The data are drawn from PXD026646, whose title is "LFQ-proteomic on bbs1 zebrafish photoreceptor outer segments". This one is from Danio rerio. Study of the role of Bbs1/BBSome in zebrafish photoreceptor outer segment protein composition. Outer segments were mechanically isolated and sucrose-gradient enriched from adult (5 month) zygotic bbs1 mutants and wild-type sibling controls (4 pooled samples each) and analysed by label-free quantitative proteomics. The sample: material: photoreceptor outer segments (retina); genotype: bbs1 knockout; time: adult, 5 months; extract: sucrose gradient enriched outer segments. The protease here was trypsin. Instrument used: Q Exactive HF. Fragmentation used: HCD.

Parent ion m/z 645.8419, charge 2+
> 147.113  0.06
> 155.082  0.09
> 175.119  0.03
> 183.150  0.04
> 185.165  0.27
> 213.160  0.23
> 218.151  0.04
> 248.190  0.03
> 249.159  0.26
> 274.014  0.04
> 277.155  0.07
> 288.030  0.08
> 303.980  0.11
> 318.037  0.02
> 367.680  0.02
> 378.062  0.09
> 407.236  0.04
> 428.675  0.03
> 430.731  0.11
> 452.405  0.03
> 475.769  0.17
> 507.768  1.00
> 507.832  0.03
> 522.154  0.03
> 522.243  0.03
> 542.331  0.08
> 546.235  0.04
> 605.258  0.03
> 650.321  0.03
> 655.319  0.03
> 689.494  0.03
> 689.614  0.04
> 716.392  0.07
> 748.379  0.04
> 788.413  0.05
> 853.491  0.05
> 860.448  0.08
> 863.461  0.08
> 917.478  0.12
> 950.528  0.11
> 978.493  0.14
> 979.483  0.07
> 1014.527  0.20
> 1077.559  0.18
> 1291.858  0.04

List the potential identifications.
YLPGPLQDM(+15.99)LK
Posterior probability: 99%
Other possibilities: n/a

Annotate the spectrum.
y1: 147.113
y3: 407.236
y5: 650.321
y7: 860.448
y7++: 430.731
y8: 917.478
y9: 1014.527
y9++: 507.768
b2: 277.155
y9-CH4SO: 950.528
y9-CH4SO++: 475.769
a2: 249.159
internal PG: 155.082
Likely also present: VIVDFSSPNIAK, 2+, precursor 645.36. Ions: b2 213.160, y2 218.151, y5 542.331, y7 716.392, y8 863.461, y9 978.493, y10 1077.559